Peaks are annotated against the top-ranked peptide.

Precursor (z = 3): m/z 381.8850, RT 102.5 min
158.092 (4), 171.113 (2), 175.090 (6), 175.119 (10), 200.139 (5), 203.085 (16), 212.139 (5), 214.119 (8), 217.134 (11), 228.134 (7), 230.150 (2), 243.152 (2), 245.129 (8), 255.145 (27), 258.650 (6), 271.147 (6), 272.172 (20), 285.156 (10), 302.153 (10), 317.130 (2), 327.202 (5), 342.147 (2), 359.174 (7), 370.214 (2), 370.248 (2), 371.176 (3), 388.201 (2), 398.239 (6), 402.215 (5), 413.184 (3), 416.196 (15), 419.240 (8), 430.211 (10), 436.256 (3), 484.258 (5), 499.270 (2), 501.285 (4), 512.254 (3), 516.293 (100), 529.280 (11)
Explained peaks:
ion	m/z
y1	175.119
y2	272.172
y3	419.240
y4	516.293
y4++	258.650
b2	203.085
b3	302.153
b4	416.196
b5	529.280
y1-NH3	158.092
y2-NH3	255.145
y3-NH3	402.215
y4-NH3	499.270
b5-NH3	512.254
a2	175.090
a4	388.201
a5	501.285
int AV	171.113
int NL-CO	200.139
int VN	214.119
int PF-CO	217.134
int NL	228.134
int PF	245.129
int AVN	285.156
int VNL	327.202
int AVNL	398.239
Putative peptide: MAVNLVPFPR (very strong, 99%)
Modifications: none
Chemical formula: C53H86N14O12S
Calculated monoisotopic mass: 1142.6270 Da
Error: +5.4 ppm
Explained intensity: 86%
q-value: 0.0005
Protein: Tubulin beta chain (A1YZ12)
Position in protein: 238-247
Precursor neutral mass: 1142.633 Da
Residues whose order the peaks leave open: M1-A2

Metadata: The peptides result from digestion with trypsin. Instrument: Q Exactive.